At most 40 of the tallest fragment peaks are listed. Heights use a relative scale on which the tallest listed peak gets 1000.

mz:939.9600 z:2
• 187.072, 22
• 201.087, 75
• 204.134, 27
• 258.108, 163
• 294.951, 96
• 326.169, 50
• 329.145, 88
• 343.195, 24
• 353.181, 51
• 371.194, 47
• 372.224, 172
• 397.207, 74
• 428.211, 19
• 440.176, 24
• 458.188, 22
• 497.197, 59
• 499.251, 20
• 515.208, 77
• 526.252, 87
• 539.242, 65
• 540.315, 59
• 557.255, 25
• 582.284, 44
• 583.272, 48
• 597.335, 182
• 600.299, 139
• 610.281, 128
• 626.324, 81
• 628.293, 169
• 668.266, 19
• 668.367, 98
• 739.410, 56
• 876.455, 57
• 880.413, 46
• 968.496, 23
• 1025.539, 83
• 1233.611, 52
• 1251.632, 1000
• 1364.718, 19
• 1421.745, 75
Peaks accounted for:
ion	m/z
y2	204.134
y4	372.224
y6	540.315
y7	597.335
y8	668.367
y9	739.410
y12	1025.539
y14	1251.632
y14^2+	626.324
y15	1364.718
y16	1421.745
b3	258.108
b4	329.145
b5	458.188
b6	515.208
b7	628.293
y14-H2O	1233.611
b5-H2O	440.176
b6-H2O	497.197
b7-H2O	610.281
a7	600.299
GE internal	187.072
EA internal	201.087
AEGL internal	371.194
EGLP internal	397.207
Assignment: AGEAEGLPEGTQAAGPAPAGK, confident
Mods: none
Theoretical neutral mass: 1877.9119 Da
Protein match: Proline and serine-rich protein 2 (PROSER2, Q86WR7)
Protein positions: 117-137
Species: Homo sapiens
Measured neutral mass: 1877.905 Da

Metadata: The sample is from Homo sapiens. Spectra were acquired by HCD fragmentation.